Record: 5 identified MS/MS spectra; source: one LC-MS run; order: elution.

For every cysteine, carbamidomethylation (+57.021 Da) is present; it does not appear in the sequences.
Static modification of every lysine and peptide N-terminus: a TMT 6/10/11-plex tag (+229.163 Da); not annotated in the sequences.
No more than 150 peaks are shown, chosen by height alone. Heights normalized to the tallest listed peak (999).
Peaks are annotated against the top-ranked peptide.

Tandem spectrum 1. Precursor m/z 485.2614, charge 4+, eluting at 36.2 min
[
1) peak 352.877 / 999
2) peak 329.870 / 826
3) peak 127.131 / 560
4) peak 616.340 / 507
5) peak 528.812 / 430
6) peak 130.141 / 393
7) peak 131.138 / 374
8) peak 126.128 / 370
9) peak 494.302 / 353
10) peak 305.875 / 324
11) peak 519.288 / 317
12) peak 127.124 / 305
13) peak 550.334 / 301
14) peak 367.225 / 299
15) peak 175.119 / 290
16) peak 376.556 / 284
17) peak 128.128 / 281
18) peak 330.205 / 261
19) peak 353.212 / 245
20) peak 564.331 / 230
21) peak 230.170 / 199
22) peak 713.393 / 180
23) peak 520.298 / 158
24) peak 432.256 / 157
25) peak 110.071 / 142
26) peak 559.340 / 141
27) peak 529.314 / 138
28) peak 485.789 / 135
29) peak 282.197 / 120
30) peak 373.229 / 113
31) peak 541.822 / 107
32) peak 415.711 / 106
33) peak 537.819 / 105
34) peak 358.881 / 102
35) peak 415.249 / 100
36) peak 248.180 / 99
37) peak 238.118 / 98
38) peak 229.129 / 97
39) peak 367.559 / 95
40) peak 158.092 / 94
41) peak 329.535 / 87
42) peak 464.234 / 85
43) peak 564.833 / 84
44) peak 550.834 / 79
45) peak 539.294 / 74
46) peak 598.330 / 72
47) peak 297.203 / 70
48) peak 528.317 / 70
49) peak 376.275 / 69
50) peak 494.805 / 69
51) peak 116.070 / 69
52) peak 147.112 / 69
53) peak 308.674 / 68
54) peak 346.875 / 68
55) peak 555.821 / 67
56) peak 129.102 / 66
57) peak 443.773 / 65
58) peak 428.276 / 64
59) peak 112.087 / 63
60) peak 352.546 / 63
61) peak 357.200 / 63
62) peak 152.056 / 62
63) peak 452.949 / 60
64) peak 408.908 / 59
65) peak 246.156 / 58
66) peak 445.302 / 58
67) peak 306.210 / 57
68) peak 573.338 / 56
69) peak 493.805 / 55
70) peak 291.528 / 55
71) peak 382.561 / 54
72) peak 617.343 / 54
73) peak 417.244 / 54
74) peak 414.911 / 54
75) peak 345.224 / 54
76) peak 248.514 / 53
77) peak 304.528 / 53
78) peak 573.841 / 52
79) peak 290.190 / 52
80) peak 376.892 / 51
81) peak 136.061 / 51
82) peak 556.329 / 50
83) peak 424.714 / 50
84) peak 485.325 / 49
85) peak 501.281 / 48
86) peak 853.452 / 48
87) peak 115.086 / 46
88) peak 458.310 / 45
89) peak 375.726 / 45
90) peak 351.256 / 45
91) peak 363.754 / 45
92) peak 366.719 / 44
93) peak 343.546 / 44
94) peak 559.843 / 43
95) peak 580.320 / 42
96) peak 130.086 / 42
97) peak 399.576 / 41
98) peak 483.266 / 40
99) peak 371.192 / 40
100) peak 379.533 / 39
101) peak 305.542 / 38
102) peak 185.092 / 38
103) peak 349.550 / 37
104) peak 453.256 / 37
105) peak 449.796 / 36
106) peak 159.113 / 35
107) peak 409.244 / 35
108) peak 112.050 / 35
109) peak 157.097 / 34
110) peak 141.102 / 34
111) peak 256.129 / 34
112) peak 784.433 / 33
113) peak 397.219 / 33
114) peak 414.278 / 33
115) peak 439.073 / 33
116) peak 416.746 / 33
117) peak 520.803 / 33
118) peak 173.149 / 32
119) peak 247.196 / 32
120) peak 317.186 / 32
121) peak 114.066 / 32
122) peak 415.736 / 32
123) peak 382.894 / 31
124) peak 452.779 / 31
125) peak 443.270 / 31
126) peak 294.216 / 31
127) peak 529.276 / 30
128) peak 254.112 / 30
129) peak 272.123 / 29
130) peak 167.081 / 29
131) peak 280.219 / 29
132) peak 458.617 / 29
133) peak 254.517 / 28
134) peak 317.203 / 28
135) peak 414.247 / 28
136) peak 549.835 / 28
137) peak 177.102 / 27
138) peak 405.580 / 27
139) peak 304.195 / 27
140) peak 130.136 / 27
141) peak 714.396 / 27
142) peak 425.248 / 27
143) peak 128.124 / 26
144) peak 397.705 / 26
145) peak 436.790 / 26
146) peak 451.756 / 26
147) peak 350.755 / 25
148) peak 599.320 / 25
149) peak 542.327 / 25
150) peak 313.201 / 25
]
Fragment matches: 112.087 -> immonium R-NH3, 126.128 -> reporter, 127.124 -> reporter, 127.131 -> reporter, 128.124 -> reporter, 128.128 -> reporter, 130.136 -> reporter, 130.141 -> reporter, 131.138 -> reporter, 158.092 -> y1-NH3, 175.119 -> y1, 229.129 -> y2-NH3, 230.170 -> whole tag, 246.156 -> y2, 254.112 -> internal-PSS-H2O, 272.123 -> internal-PSS, 291.528 -> b3^3, 294.216 -> b1^2, 308.674 -> y6^2, 329.870 -> b4^3, 330.205 -> b4^3 13C, 345.224 -> y3, 357.200 -> y7^2, 363.754 -> b2-NH3^2, 371.192 -> internal-PSSV, 414.247 -> y4-H2O, 428.276 -> b3-NH3^2, 432.256 -> y4, 436.790 -> b3^2, 494.302 -> b4^2, 494.805 -> b4^2 13C, 501.281 -> y5-H2O, 519.288 -> y5, 528.812 -> b5-H3PO4^2, 529.314 -> b5-H3PO4^2 13C, 564.331 -> b6-H3PO4^2, 564.833 -> b6-H3PO4^2 13C, 598.330 -> y6-H2O, 616.340 -> y6, 617.343 -> y6 13C, 713.393 -> y7, 714.396 -> y7 13C, 784.433 -> y8, 853.452 -> y9-H3PO4
Candidates:
#1 KREDS[+79.9663]APPSSVAR, near certain, 99%
Chemical formula: C73[13C]8H139N22[15N]2O28P
Organism: Homo sapiens
Precursor neutral mass: 1937.016 Da
Residues the ladder does not order: R2-E3

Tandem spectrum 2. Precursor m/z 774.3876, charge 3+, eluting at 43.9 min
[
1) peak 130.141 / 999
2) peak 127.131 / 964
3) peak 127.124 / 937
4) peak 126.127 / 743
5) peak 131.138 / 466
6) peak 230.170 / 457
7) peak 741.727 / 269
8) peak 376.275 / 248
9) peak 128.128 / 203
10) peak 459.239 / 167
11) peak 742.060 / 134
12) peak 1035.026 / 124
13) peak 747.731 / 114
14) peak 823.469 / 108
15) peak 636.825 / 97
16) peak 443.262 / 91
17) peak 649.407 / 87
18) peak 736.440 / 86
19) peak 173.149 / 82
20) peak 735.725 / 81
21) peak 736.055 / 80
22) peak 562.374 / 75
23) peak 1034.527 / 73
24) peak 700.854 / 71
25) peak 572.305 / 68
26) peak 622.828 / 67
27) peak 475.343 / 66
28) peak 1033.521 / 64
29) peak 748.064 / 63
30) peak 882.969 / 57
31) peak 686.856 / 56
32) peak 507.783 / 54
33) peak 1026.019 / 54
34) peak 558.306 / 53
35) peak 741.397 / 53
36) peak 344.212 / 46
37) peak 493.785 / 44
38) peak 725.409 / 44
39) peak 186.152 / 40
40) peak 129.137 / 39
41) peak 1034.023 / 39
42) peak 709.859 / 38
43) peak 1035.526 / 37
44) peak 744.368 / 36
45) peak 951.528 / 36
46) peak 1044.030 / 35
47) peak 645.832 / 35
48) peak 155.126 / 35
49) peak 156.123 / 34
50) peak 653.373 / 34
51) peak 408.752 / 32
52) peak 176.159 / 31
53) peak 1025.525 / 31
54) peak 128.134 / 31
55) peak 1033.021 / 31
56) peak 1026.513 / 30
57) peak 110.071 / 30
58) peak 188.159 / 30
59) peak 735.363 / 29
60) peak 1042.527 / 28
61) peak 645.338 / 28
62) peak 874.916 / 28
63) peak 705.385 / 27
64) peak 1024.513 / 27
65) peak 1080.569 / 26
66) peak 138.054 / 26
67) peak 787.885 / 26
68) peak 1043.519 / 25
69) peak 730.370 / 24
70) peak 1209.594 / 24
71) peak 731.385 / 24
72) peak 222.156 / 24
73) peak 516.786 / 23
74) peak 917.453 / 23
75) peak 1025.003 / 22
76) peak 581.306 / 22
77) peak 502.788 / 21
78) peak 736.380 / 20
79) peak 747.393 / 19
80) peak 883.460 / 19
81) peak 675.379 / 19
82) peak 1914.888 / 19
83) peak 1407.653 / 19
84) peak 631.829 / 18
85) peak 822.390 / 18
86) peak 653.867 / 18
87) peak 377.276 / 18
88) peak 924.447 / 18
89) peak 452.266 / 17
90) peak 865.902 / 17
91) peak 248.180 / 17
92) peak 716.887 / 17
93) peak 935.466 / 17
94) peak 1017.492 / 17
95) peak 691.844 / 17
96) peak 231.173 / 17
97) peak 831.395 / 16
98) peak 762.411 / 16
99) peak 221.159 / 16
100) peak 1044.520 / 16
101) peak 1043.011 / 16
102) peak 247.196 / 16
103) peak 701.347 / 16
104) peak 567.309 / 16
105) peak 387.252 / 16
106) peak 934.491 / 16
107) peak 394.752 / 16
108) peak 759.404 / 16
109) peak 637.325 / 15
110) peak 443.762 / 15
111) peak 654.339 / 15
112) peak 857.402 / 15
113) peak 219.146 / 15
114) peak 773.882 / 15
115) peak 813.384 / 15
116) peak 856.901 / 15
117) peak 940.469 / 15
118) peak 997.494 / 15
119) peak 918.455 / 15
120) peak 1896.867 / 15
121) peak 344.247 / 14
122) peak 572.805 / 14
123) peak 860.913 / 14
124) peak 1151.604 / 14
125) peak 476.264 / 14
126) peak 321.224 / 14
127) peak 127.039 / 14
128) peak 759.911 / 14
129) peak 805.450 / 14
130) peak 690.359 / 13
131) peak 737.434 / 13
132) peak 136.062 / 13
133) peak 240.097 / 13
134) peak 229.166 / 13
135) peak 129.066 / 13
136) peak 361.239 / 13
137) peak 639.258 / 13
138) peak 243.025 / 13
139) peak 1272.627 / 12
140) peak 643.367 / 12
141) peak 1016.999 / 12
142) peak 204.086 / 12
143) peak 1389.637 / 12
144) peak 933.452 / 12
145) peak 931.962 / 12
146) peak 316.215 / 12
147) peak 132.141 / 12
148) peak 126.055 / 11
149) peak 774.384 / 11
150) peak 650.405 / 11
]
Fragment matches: 126.127 -> reporter, 127.124 -> reporter, 127.131 -> reporter, 128.128 -> reporter, 128.134 -> reporter, 129.137 -> reporter, 130.141 -> reporter, 131.138 -> reporter, 132.141 -> reporter 13C, 230.170 -> whole tag, 231.173 -> whole tag 13C, 316.215 -> a1, 344.212 -> b1, 376.275 -> y1, 377.276 -> y1 13C, 408.752 -> b3^2, 443.262 -> b4-H3PO4^2, 443.762 -> b4-H3PO4^2 13C, 459.239 -> b2, 475.343 -> y2, 476.264 -> y7^2, 507.783 -> b5-H3PO4^2, 562.374 -> y3, 572.305 -> b6-H3PO4^2, 572.805 -> b6-H3PO4^2 13C, 636.825 -> b7-H3PO4^2, 637.325 -> b7-H3PO4^2 13C, 649.407 -> y4, 650.405 -> y4 13C, 700.854 -> b8-H3PO4^2, 736.440 -> y5, 741.727 -> prec-H3PO4^3, 742.060 -> prec-H3PO4^3 13C, 744.368 -> b9-H3PO4^2, 774.384 -> prec^3, 787.885 -> b10-H3PO4^2, 823.469 -> y6, 831.395 -> b11-H3PO4^2, 874.916 -> b12-H3PO4^2, 882.969 -> y12-H3PO4^2, 924.447 -> b13-H3PO4^2, 931.962 -> y12^2, 951.528 -> y7, 1080.569 -> y8
Candidates:
#1 NDKS[+79.9663]EEEQSSSSVK, near certain, 99%
Chemical formula: C84[13C]12H161N21[15N]3O39P
Organism: Homo sapiens
Precursor neutral mass: 2320.141 Da
Residues the ladder does not order: S4-E6

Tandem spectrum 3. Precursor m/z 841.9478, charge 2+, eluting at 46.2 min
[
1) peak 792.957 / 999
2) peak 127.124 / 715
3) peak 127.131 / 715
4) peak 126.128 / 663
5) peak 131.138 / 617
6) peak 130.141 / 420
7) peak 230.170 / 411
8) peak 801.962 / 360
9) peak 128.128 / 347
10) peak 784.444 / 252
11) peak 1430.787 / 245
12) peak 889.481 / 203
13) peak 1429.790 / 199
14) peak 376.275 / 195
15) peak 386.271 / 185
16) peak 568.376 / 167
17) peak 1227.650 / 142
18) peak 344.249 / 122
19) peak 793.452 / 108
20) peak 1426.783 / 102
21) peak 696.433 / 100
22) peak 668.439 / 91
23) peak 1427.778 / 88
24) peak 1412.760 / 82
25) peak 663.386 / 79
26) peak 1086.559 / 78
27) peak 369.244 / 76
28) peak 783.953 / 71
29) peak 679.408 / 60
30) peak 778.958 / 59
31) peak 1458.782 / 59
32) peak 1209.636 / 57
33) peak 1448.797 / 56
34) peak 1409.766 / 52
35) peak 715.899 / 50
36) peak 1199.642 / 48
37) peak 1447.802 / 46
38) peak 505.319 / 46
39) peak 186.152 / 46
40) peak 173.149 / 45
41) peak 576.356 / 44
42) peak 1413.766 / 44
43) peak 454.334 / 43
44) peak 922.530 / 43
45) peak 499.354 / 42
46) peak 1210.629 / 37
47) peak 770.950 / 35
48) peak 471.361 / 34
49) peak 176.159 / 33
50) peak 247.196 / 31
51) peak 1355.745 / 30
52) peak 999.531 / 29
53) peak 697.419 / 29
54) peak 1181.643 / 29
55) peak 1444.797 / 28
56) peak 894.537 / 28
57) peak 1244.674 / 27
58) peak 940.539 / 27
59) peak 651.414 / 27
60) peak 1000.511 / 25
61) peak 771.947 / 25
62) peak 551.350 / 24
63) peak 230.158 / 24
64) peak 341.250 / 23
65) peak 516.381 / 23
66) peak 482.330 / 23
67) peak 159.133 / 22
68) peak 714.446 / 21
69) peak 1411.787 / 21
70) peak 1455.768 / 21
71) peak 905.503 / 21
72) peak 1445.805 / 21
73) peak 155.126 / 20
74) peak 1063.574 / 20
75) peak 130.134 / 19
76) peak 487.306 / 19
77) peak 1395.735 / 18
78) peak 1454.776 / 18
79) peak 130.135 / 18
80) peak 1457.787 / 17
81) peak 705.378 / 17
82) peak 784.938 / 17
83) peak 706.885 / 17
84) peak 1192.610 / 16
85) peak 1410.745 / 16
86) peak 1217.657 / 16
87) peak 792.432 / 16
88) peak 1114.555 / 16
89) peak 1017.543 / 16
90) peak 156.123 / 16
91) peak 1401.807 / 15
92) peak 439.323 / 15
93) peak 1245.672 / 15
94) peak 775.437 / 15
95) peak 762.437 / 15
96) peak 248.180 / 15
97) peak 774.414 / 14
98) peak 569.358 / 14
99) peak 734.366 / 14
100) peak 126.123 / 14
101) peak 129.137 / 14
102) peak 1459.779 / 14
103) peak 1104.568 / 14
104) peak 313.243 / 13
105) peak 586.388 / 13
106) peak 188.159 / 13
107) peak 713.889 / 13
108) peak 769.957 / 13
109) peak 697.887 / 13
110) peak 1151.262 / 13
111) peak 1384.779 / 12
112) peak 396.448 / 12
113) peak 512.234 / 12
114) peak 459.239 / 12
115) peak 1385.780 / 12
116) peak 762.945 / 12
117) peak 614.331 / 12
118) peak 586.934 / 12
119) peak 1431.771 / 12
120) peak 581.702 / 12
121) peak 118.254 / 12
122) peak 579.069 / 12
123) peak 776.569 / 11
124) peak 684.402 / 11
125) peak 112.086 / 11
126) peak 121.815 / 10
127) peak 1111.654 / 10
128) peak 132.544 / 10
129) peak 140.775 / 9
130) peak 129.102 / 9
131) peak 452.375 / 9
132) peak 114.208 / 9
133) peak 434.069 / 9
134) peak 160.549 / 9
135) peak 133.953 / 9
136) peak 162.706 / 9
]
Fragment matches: 112.086 -> immonium R-NH3, 126.123 -> reporter, 126.128 -> reporter, 127.124 -> reporter, 127.131 -> reporter, 128.128 -> reporter, 129.137 -> reporter, 130.134 -> reporter, 130.135 -> reporter, 130.141 -> reporter, 131.138 -> reporter, 230.170 -> whole tag, 376.275 -> y1, 386.271 -> b1, 471.361 -> a2, 482.330 -> b2-NH3, 487.306 -> y2-H2O, 499.354 -> b2, 505.319 -> y2, 568.376 -> b3-H3PO4, 576.356 -> y3, 663.386 -> y4, 696.433 -> b4-H3PO4, 774.414 -> y5-H2O, 792.432 -> y5, 792.957 -> prec-H3PO4^2, 793.452 -> prec-H3PO4^2 13C, 889.481 -> y6, 922.530 -> b6-H3PO4, 999.531 -> y7-H2O, 1000.511 -> y7-NH3, 1017.543 -> y7, 1086.559 -> y8-H3PO4, 1199.642 -> y9-H3PO4, 1209.636 -> b9-H3PO4, 1210.629 -> b9-H3PO4 13C
Candidates:
#1 RLS[+79.9663]QPESAEK, very likely, 95%
Chemical formula: C63[13C]8H122N17[15N]2O25P
Organism: Homo sapiens
Precursor neutral mass: 1681.881 Da
Residues the ladder does not order: none

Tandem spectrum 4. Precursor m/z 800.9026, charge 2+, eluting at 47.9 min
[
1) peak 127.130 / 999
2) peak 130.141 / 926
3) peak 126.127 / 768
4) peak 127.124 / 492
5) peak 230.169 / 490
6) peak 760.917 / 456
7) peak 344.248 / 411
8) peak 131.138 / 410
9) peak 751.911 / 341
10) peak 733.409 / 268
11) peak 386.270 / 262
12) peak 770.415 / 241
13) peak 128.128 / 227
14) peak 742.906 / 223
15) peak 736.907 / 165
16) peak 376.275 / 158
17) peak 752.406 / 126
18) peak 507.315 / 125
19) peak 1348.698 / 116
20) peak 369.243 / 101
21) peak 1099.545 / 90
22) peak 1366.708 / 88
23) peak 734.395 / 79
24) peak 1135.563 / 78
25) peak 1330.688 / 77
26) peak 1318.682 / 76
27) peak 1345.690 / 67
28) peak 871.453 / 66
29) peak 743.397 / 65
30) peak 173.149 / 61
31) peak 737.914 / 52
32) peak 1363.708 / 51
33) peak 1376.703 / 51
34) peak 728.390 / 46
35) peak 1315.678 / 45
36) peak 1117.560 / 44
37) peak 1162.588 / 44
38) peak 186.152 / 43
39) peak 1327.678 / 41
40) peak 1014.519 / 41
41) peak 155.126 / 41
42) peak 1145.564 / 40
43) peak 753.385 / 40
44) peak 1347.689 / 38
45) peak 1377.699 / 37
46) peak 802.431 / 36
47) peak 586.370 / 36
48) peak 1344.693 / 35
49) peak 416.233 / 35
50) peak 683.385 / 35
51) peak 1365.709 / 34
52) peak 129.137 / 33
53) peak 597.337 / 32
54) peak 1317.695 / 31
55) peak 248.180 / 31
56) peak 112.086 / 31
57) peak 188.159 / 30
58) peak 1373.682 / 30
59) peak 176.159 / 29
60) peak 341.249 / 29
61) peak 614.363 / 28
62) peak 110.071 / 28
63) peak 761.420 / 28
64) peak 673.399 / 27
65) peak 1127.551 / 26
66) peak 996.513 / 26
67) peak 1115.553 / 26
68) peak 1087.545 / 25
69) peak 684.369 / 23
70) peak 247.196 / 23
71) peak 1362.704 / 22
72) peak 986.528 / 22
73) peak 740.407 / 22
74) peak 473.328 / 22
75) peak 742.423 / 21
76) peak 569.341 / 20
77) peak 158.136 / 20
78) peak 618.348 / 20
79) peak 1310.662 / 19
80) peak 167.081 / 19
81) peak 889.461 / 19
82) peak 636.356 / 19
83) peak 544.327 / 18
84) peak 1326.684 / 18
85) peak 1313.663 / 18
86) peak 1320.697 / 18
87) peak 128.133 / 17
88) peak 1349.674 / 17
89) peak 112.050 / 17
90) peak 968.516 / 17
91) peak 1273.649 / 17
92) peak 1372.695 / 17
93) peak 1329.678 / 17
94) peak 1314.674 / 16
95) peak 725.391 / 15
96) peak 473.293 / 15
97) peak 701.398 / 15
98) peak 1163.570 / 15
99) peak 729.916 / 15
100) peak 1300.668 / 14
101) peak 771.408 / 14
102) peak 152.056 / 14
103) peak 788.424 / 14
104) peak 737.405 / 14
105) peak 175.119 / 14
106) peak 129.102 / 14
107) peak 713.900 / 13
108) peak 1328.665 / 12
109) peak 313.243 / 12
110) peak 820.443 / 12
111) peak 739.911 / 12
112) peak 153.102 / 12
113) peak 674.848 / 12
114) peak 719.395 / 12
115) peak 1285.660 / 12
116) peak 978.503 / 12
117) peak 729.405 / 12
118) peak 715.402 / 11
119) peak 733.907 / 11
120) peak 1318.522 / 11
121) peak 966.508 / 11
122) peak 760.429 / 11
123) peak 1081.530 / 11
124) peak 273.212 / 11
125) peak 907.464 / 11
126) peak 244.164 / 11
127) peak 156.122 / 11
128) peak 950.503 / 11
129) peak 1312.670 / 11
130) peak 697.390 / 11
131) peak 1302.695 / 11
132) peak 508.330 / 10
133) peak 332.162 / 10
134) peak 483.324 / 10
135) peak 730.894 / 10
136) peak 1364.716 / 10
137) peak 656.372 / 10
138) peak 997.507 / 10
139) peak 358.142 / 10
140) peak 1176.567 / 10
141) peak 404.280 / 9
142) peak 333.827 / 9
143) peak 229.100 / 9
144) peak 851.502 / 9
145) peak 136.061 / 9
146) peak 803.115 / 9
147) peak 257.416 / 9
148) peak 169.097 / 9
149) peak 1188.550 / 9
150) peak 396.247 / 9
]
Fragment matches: 112.086 -> immonium R-NH3, 126.127 -> reporter, 127.124 -> reporter, 127.130 -> reporter, 128.128 -> reporter, 128.133 -> reporter, 129.137 -> reporter, 130.141 -> reporter, 131.138 -> reporter, 230.169 -> whole tag, 358.142 -> internal-PEM, 376.275 -> y1, 386.270 -> b1, 483.324 -> b2, 507.315 -> y2, 586.370 -> a3, 597.337 -> b3-NH3, 614.363 -> b3, 618.348 -> y3-H2O, 636.356 -> y3, 673.399 -> a4, 683.385 -> b4-H2O, 684.369 -> b4-NH3, 701.398 -> b4, 715.402 -> y4-H2O, 733.409 -> y4, 751.911 -> prec-H3PO4^2, 770.415 -> b5-H3PO4, 889.461 -> y6-H3PO4, 996.513 -> b7-H3PO4, 1117.560 -> y8-H3PO4, 1127.551 -> b8-H3PO4
Candidates:
#1 RPMSS[+79.9663]PEMK, very likely, 95%
Chemical formula: C59[13C]8H116N15[15N]2O21PS2
Organism: Homo sapiens
Precursor neutral mass: 1599.791 Da
Residues the ladder does not order: none

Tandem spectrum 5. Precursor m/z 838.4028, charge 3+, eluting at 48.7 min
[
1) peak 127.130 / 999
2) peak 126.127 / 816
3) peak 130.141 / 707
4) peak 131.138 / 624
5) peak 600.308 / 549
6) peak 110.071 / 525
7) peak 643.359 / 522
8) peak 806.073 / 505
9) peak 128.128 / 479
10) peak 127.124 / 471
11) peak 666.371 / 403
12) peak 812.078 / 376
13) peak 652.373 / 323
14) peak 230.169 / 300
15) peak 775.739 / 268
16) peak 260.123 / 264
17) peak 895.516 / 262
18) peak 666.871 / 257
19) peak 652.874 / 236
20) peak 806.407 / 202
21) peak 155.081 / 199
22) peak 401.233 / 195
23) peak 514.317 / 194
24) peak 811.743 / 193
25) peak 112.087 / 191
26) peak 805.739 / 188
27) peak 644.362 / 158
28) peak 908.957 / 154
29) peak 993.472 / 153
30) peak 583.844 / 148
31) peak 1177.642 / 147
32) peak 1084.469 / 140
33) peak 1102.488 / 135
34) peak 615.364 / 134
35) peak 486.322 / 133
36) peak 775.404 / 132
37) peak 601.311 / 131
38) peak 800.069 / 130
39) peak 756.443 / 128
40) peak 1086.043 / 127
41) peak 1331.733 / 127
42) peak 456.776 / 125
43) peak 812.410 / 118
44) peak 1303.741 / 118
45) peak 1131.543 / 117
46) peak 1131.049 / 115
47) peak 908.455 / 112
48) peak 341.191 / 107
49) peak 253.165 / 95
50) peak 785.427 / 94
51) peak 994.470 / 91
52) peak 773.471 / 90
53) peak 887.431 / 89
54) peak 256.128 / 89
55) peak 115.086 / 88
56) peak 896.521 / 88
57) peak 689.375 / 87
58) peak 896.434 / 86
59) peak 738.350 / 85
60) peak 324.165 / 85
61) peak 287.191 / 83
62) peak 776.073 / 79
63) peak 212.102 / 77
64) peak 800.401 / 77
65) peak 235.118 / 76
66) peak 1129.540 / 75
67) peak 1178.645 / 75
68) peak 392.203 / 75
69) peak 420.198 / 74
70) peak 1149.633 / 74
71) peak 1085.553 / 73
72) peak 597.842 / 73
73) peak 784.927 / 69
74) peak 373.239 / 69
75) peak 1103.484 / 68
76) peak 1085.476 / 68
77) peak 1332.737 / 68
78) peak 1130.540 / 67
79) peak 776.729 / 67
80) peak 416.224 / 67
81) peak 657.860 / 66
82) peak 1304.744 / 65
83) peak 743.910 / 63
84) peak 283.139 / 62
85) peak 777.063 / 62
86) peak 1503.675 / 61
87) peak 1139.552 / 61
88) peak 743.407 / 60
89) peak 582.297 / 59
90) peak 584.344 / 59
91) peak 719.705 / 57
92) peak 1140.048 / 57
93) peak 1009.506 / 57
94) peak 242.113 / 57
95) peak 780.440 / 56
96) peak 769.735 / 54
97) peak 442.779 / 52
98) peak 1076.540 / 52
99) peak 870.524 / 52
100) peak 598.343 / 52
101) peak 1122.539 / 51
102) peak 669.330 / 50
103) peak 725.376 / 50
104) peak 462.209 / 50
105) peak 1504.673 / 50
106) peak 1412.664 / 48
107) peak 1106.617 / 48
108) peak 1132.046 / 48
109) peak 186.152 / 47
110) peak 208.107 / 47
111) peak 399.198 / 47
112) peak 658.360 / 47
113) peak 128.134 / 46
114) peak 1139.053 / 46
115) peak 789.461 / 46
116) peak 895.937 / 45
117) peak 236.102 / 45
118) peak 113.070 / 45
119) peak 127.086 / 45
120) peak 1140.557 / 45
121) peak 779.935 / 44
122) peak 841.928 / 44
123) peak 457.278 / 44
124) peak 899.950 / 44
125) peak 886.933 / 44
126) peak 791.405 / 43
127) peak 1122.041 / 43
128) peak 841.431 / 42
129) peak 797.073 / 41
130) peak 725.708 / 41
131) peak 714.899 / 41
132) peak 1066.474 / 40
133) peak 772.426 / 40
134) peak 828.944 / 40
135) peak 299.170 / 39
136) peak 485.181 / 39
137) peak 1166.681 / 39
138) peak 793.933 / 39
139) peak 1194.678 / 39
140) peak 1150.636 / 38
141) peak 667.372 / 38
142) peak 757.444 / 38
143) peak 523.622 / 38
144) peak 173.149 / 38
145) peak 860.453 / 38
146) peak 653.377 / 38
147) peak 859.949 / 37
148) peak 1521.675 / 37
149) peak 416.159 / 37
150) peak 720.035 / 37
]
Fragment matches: 110.071 -> immonium H, 112.087 -> immonium R-NH3, 126.127 -> reporter, 127.086 -> internal-PG-CO, 127.124 -> reporter, 127.130 -> reporter, 128.128 -> reporter, 128.134 -> reporter, 130.141 -> reporter, 131.138 -> reporter, 155.081 -> internal-PG, 212.102 -> internal-PGG, 230.169 -> whole tag, 235.118 -> internal-HP, 242.113 -> y3-H2O, 256.128 -> internal-PGT, 260.123 -> y3, 283.139 -> internal-PGGA, 287.191 -> b1, 341.191 -> internal-PSR, 373.239 -> a2, 399.198 -> y4-NH3, 401.233 -> b2, 416.159 -> internal-PGTC, 416.224 -> y4, 420.198 -> internal-PGGAH, 456.776 -> b6^2, 457.278 -> b6^2 13C, 486.322 -> a3, 514.317 -> b3, 582.297 -> y6-H2O, 597.842 -> b10^2, 598.343 -> b10^2 13C, 600.308 -> y6, 601.311 -> y6 13C, 615.364 -> a4, 643.359 -> b4, 644.362 -> b4 13C, 657.860 -> b11-NH3^2, 658.360 -> b11-NH3^2 13C, 666.371 -> b11^2, 666.871 -> b11^2 13C, 667.372 -> b11^2 13C2, 669.330 -> y7-H3PO4, 714.899 -> b12^2, 743.407 -> b13^2, 743.910 -> b13^2 13C, 756.443 -> b5, 757.444 -> b5 13C, 784.927 -> b14-H2O^2, 785.427 -> b14-H2O^2 13C, 793.933 -> b14^2, 805.739 -> prec-H3PO4^3, 806.073 -> prec-H3PO4^3 13C, 806.407 -> prec-H3PO4^3 13C2, 886.933 -> y18-H3PO4^2, 887.431 -> y18-H3PO4^2 13C, 895.516 -> b6-NH3, 896.521 -> b6-NH3 13C, 908.455 -> b16-H3PO4^2, 908.957 -> b16-H3PO4^2 13C, 1106.617 -> b9-NH3, 1166.681 -> a10, 1177.642 -> b10-NH3, 1178.645 -> b10-NH3 13C, 1194.678 -> b10, 1303.741 -> a11, 1304.744 -> a11 13C, 1331.733 -> b11, 1332.737 -> b11 13C, 1503.675 -> y16-H3PO4, 1504.673 -> y16-H3PO4 13C
Candidates:
#1 GNLELRPGGAHPGTCS[+79.9663]PSRPGS, very likely, 95%
Chemical formula: C98[13C]4H167N33[15N]O36PS
Organism: Homo sapiens
Precursor neutral mass: 2512.187 Da
Residues the ladder does not order: P7-A10, C15-S16, P17-S18, P20-S22

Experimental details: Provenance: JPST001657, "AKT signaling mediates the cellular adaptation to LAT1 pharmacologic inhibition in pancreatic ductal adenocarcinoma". Taxonomy: Homo sapiens. The protease used was trypsin. Instrument of acquisition: Q Exactive.